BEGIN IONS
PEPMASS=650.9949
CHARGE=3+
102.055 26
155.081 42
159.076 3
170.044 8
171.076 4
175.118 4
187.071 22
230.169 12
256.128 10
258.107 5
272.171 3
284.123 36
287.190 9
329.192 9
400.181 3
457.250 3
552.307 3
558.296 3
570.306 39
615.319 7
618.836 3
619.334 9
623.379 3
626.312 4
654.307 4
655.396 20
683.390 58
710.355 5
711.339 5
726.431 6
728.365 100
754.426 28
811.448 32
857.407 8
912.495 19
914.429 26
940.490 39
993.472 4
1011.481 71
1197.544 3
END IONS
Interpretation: [+229.1629]-GP[+15.9949]P[+15.9949]GLAGEPGEP[+15.9949]GTQGPR
Estimated probability: 75%
Other possibilities: another sequence or form (25%)
Measured neutral mass: 1949.963 Da
Peak assignments: 175.118 y_1+; 272.171 y_2+; 329.192 y_3+; 457.250 y_4+; 558.296 y_5+; 615.319 y_6+; 728.365 y_7+; 857.407 y_8+; 914.429 y_9+; 1011.481 y_10+; 1197.544 y_12+; 287.190 b_1+; 570.306 b_4+; 683.390 b_5+; 754.426 b_6+; 811.448 b_7+; 940.490 b_8+; 710.355 y_7-H2O+; 711.339 y_7-NH3+; 993.472 y_10-H2O+; 655.396 a_5+; 726.431 a_6+; 912.495 a_8+; 155.081 int PG; 159.076 int GT; 171.076 int P[+15.9949]G; 187.071 int GE; 258.107 int AGE; 284.123 int P[+15.9949]P[+15.9949]G; 400.181 int P[+15.9949]GTQ; 102.055 immonium E; 230.169 tag ion

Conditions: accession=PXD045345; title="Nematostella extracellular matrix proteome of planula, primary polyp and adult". The sample under study is from Nematostella vectensis. Sample details: material: decellularized mesoglea (extracellular matrix). The proteins were cleaved with trypsin. Recorded on Q Exactive.